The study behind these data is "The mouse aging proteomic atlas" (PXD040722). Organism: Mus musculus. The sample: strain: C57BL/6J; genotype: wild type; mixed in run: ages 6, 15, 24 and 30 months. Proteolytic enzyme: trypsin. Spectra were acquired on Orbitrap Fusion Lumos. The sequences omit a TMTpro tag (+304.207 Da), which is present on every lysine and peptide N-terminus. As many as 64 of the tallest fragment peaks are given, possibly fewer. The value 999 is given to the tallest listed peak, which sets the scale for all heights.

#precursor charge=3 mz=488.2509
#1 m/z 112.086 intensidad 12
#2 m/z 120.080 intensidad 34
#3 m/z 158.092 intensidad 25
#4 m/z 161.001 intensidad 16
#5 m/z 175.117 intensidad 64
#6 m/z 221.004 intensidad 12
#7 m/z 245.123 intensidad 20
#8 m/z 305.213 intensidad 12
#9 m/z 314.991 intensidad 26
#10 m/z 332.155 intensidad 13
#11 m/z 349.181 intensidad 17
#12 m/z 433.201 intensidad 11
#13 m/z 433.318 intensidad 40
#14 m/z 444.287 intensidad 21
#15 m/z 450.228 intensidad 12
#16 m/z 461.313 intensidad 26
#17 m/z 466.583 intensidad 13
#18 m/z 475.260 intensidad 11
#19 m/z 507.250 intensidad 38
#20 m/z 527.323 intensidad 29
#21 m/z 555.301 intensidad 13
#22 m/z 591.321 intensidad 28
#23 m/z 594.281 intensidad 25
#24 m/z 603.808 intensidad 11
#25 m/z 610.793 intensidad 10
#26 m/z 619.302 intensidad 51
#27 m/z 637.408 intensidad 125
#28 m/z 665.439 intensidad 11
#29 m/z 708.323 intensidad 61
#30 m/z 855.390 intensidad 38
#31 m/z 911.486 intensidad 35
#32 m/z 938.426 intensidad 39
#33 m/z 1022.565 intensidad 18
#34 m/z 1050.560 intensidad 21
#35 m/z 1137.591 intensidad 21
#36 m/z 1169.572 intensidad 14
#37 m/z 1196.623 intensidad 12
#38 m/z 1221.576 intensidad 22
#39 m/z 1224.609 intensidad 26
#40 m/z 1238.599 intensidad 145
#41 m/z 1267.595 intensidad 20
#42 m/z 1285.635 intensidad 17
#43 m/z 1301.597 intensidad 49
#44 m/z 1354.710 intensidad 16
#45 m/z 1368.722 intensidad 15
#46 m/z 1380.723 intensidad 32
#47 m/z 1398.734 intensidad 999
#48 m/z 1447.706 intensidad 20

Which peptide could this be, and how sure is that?
1. RM(ox)FGGSGTSSR, 99%

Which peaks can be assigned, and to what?
175.12 = y1, 349.18 = y3, 450.23 = y4, 507.25 = y5, 594.28 = y6, 708.32 = y8, 855.39 = y9, 461.31 = b1, 158.09 = y1-NH3, 245.12 = y2-NH3, 332.16 = y3-NH3, 433.20 = y4-NH3, 938.43 = y10-CH4SO, 591.32 = b2-NH3, 1050.56 = b8-CH4SO, 1137.59 = b9-CH4SO, 433.32 = a1, 112.09 = immonium R-NH3, 120.08 = immonium F, 305.21 = tag ion